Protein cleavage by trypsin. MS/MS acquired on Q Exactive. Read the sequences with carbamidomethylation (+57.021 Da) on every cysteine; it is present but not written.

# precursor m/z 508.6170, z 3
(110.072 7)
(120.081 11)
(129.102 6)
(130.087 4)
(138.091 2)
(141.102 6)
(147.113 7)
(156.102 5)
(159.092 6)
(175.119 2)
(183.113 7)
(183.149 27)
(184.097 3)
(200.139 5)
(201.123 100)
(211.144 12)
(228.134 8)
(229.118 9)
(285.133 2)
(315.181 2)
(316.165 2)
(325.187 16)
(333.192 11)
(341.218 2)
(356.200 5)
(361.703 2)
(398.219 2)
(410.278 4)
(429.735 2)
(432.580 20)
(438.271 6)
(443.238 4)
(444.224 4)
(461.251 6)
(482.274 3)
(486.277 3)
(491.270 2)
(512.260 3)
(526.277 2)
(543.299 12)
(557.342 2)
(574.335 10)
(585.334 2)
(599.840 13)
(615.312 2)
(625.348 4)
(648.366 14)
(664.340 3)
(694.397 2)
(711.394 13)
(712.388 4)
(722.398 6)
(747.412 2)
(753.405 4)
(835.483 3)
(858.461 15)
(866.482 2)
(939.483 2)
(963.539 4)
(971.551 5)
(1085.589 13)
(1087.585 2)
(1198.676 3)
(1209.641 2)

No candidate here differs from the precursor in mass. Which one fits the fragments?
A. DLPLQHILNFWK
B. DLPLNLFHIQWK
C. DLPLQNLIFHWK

The answer is B.

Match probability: 0.99
Assigned peaks:
* 110.072 = Imm-H
* 120.081 = Imm-F
* 129.102 = y1-H2O
* 130.087 = y1-NH3
* 147.113 = y1
* 159.092 = Imm-W
* 183.149 = internal LP-CO
* 200.139 = internal LN-CO
* 201.123 = a2
* 211.144 = internal LP
* 228.134 = internal LN
* 229.118 = b2
* 285.133 = internal FH
* 315.181 = y2-H2O
* 316.165 = y2-NH3
* 325.187 = internal PLN
* 333.192 = y2
* 341.218 = internal LNL
* 356.200 = y5^2+
* 398.219 = internal LFH
* 429.735 = y6^2+
* 432.580 = y10^3+
* 438.271 = internal LPLN
* 443.238 = y3-H2O
* 444.224 = y3-NH3
* 461.251 = y3
* 486.277 = y7^2+
* 512.260 = internal NLFH
* 526.277 = internal FHIQ
* 543.299 = y8^2+
* 574.335 = y4
* 599.840 = y9^2+
* 648.366 = y10^2+
* 711.394 = y5
* 722.398 = internal PLNLFH
* 858.461 = y6
* 971.551 = y7
* 1085.589 = y8
* 1198.676 = y9